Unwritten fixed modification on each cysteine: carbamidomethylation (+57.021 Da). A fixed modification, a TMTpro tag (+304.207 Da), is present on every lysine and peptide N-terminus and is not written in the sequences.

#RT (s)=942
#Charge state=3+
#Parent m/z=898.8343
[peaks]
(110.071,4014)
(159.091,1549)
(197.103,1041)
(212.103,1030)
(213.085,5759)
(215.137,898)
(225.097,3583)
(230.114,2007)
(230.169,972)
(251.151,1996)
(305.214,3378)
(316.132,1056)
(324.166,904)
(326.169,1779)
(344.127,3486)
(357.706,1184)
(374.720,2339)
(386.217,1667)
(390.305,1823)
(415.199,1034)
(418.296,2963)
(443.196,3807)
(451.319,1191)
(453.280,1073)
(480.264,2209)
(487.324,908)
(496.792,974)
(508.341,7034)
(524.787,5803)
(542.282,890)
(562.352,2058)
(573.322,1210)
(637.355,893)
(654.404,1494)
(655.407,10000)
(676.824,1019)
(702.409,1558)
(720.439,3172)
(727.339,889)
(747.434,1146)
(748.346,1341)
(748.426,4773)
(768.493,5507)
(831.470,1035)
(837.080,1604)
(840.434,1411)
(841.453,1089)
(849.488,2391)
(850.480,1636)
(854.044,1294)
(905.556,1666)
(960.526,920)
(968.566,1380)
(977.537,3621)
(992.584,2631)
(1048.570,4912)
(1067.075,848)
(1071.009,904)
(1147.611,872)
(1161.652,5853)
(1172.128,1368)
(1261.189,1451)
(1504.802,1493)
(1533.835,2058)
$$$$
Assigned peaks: {"451.319": "y1", "508.341": "y2", "655.407": "y3", "768.493": "y4", "905.556": "y5", "453.280": "y5++", "992.584": "y6", "496.792": "y6++", "1533.835": "y11", "1067.075": "y16++", "418.296": "b1", "562.352": "b3", "748.426": "b4", "849.488": "b5", "977.537": "b6", "1048.570": "b7", "1161.652": "b8", "850.480": "y13-H2O++", "487.324": "b2-H2O", "831.470": "b5-H2O", "390.305": "a1", "720.439": "a4", "197.103": "internal SH-CO", "212.103": "internal TQ-H2O", "213.085": "internal PD", "225.097": "internal SH", "230.114": "internal TQ", "251.151": "internal HL", "324.166": "internal VSH", "326.169": "internal LPD", "344.127": "internal PDM", "443.196": "internal PDMV", "110.071": "Imm-H", "159.091": "Imm-W", "305.214": "whole tag"}
Peptide matches: {"ISGWTQALPDMVVSHLFGK": "99%"}
Monoisotopic mass: 2693.4860 Da; Precursor mass error: -1.8 ppm; Matched intensity: 71%; Bond coverage: 13 of 18; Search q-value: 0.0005; Residues the ladder does not order: S2-G3, P9-V13

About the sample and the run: The sample derives from Homo sapiens. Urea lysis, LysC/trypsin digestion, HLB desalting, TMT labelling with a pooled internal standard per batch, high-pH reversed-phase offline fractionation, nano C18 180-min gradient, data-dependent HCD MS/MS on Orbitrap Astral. The sample: run type: fraction series; material: spinal cord tissue; extract: high-pH reversed-phase peptide fraction; fraction: 49. Digestion was done with trypsin. Recorded with HCD fragmentation (instrument: Orbitrap Astral).